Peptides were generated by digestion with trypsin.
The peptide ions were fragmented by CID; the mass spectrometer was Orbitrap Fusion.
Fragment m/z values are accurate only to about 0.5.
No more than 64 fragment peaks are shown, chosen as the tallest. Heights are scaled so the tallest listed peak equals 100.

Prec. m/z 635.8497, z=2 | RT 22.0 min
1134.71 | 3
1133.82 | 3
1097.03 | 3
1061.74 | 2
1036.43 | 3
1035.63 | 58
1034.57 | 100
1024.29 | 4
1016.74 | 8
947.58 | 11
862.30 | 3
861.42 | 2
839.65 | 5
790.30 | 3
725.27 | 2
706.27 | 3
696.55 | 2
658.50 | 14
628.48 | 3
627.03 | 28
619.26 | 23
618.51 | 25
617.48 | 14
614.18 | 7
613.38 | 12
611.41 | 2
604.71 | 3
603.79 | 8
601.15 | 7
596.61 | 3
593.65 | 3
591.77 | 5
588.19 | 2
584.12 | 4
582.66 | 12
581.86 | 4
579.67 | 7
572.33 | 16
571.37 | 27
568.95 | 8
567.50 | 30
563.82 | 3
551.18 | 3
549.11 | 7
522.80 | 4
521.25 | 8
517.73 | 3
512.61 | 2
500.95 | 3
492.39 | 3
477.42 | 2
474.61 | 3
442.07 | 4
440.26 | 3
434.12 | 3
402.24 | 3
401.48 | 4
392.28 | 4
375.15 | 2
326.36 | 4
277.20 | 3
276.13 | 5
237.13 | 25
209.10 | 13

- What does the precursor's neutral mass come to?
  1269.685 Da, calculated as (m/z − 1.00728) × 2.

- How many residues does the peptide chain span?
  Its length is 11 residues.

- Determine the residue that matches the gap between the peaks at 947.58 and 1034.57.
  The residue matching the gap of 86.99 is serine (S), residue mass 87.03.

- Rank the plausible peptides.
  HVSSSDKELLR
Probability correct: 99%
Other contenders: -

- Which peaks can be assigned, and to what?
  401.48 = y3 | 658.50 = y5 | 947.58 = y8 | 1034.57 = y9 | 567.50 = y10++ | 237.13 = b2 | 613.38 = b6 | 209.10 = a2 | 627.03 = prec-H2O++ | 1035.63 = y9 isotope

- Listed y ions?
  y3, y5, y8, y9 and y10.

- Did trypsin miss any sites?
  Yes: after K7 (1 in all).